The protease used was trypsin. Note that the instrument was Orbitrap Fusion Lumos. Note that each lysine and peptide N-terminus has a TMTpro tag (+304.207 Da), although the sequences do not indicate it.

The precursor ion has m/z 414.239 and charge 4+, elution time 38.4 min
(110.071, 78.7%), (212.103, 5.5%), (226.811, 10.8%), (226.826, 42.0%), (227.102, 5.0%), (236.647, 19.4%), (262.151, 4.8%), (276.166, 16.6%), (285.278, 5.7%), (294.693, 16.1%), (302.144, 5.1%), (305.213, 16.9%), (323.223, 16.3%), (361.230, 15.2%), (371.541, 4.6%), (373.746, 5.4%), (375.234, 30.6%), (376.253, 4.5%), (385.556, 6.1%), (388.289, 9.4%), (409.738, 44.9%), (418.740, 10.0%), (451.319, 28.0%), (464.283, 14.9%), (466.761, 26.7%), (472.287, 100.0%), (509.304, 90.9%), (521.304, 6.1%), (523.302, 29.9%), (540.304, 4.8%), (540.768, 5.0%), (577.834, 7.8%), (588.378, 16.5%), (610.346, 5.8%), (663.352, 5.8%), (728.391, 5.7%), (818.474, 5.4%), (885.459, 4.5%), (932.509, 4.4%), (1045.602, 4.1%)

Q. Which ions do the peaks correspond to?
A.
* 110.07 = immonium H
* 236.65 = y4^2+
* 276.17 = y2
* 305.21 = cleaved tag
* 375.23 = y3
* 409.74 = b4^2+
* 418.74 = y8^2+
* 466.76 = b6^2+
* 472.29 = y4
* 523.30 = b7^2+
* 818.47 = b4
* 932.51 = b6
* 1045.60 = b7

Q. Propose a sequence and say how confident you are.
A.
  RIEN[+0.9840]GGLHPVTR, 98%

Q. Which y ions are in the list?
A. y2, y3, y4 and y8.